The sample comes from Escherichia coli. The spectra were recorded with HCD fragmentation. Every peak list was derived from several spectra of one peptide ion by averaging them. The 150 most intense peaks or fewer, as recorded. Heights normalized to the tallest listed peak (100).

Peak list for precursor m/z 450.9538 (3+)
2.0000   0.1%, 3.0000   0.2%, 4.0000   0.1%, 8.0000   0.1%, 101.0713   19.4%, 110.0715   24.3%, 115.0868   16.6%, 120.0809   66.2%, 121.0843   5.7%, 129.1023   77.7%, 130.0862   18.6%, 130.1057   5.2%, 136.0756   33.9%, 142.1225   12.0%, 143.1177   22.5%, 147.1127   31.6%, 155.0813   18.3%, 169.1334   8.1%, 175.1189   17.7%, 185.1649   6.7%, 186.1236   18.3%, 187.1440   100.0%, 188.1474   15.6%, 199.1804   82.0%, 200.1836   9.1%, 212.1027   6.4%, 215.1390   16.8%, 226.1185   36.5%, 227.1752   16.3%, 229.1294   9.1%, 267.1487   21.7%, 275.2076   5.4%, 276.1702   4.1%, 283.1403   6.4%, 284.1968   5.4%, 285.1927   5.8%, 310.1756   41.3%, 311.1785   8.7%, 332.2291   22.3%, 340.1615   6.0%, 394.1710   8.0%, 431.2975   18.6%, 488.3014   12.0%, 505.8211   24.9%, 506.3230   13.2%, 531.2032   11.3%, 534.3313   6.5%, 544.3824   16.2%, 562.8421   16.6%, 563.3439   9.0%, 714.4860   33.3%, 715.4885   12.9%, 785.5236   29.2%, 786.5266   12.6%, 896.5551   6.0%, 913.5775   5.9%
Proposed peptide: LLGGPQAGIIVGKK (confidence 99%)
Molecular formula: C62H111N17O16
Matched intensity: 49%
Source protein: L-seryl-tRNA(Sec) selenium transferase (selA, P0A821)
Protein positions: 296-309
Order not shown by the fragments: G8-I9
Peak assignments: 199.1804 a2, 129.1023 y1-18, 714.4860 y7, 147.1127 y1, 785.5236 y8, 505.8211 y10^2+, 332.2291 y3, 101.0713 Imm-Q, 130.0862 y1-17, 431.2975 y4, 562.8421 y12^2+, 227.1752 b2, 544.3824 y5, 506.3230 y10^2+ isotope, 715.4885 y7 isotope, 786.5266 y8 isotope, 200.1836 a2 isotope, 563.3439 y12^2+ isotope, 534.3313 y11^2+, 283.1403 int GPQ, 212.1027 int GGP, 340.1615 int GGPQ, 896.5551 y9-17, 913.5775 y9, 285.1927 int VGK, 284.1968 b3, 275.2076 y2, 130.1057 y1-18 isotope